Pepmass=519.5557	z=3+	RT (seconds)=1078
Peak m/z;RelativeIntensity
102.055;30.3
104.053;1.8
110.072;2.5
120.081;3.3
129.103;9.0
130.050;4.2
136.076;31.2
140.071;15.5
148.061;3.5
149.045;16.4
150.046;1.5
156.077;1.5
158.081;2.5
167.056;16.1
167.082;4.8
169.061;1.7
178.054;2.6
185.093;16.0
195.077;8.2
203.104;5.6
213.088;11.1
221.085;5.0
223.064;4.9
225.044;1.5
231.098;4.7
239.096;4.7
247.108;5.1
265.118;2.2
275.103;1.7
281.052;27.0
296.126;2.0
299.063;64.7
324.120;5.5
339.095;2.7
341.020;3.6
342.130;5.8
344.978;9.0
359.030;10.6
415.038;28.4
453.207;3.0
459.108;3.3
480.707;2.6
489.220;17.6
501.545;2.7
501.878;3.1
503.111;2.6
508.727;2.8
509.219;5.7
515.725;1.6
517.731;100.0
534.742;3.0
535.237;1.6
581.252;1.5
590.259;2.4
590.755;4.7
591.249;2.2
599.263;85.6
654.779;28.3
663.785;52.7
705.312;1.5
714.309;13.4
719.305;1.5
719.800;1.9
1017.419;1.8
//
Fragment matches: 148.061 [y1 +E], 489.220 [y7^2], 517.731 [y8^2 +G], 599.263 [y9^2 +Y], 663.785 [y10^2 +E], 714.309 [y11^2 +T], 231.098 [b2 +ET], 130.050 [y1-H2O], 480.707 [y7-NH3^2], 1017.419 [y8-NH3], 508.727 [y8-H2O^2], 509.219 [y8-NH3^2], 590.259 [y9-H2O^2], 590.755 [y9-NH3^2], 654.779 [y10-H2O^2], 213.088 [b2-H2O], 342.130 [b3-H2O], 102.055 [a1], 203.104 [a2], 104.053 [M immonium], 136.076 [Y immonium]
Possible identities:
  ETEYGPC[+57.0215]RREME, 99%
Modifications: carbamidomethylation on C7 | Calculated monoisotopic mass: 1555.6395 Da | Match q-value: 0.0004 | Organism: Homo sapiens

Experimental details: The specimen is from Homo sapiens. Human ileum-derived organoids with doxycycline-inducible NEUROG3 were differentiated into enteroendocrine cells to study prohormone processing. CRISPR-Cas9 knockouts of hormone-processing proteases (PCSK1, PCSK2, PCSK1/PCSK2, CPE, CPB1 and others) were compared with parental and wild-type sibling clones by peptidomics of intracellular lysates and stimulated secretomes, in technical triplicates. A protease was not used on the sample before the peptides were measured. Instrument of acquisition: Orbitrap Exploris 480.